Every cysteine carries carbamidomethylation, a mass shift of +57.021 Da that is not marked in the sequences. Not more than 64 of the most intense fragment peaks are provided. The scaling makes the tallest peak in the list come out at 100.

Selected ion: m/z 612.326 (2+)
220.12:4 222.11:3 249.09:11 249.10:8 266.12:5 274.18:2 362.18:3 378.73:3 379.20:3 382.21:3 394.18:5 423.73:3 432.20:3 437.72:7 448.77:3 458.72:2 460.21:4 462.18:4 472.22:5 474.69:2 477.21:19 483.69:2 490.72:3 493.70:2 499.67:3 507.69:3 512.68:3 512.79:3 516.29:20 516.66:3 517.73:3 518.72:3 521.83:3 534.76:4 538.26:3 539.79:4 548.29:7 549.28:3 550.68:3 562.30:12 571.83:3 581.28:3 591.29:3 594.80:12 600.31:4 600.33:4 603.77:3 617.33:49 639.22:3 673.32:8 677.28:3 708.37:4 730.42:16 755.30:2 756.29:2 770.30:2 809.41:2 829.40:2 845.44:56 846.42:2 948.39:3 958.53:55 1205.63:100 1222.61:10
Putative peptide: QHLDITGGQVR (high)
Formula: C51H86N18O17
Calculated mass: 1222.6418 Da
Bonds covered: 7 of 10
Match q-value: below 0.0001
From protein: Glutamine--tRNA ligase (QARS1, Q3MHH4)
Residues: 255-265
Measured neutral mass: 1222.637 Da
Residues whose order the peaks leave open: G7-Q9, V10-R11
Fragment annotation:
274.18 y(2)
516.29 y(5)
617.33 y(6)
730.42 y(7)
845.44 y(8)
958.53 y(9)
548.29 y(10)(2+)
266.12 b(2)
379.20 b(3)
708.37 b(6)
600.31 y(6)-17
539.79 y(10)-17(2+)
249.10 b(2)-17
362.18 b(3)-17
477.21 b(4)-17

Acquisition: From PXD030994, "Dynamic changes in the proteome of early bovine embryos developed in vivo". Sample source (organism): Bos taurus. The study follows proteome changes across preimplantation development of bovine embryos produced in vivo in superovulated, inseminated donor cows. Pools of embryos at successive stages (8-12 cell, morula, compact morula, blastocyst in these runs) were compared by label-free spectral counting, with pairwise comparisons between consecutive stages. Conditions of this sample: strain: Holstein (donor dams); material: pooled embryos; setting: developed in vivo; time: blastocyst. Peptides were generated by digestion with trypsin. Instrument = timsTOF Pro.